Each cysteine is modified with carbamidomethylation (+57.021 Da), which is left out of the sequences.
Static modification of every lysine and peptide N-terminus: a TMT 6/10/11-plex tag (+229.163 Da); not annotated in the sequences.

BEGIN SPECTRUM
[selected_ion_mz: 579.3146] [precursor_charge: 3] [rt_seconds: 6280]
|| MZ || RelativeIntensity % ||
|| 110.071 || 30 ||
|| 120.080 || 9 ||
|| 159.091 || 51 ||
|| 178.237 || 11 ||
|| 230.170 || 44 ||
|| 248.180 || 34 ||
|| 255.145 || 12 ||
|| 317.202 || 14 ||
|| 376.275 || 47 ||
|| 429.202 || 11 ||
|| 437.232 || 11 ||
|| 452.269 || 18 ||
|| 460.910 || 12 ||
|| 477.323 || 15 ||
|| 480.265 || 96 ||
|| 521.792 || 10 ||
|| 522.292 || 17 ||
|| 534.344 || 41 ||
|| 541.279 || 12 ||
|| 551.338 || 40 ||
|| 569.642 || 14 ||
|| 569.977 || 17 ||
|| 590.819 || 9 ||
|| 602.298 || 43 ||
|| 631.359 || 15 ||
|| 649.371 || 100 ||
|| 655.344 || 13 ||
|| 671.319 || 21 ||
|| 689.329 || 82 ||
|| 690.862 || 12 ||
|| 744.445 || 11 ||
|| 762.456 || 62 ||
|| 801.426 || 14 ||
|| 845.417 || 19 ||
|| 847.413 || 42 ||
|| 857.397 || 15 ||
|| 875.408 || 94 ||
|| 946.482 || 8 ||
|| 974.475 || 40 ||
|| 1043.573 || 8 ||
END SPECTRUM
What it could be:
- AEGDSWVLN[Deamidated]GTK [firm, 99%]
PTMs: deamidation on N9; Theoretical neutral mass: 1734.9194 Da; Explained intensity: 62%; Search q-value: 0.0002; Taxon: Felis catus; Observed mass: 1734.922 Da; Stretches of unproven order: A1-D4
Fragment ions:
- W immonium, 159.091
- whole tag, 230.170
- y_1, 376.275
- y_2, 477.323
- y_3, 534.344
- b_4, 602.298
- y_4-H2O, 631.359
- y_4, 649.371
- b_5-H2O, 671.319
- b_5, 689.329
- y_5-H2O, 744.445
- y_5, 762.456
- a_6, 847.413
- b_6-H2O, 857.397
- b_6, 875.408
- a_7, 946.482
- b_7, 974.475

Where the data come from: The material is from Felis catus. Peptides were produced with trypsin as the protease. MS/MS acquired on Orbitrap Fusion Lumos.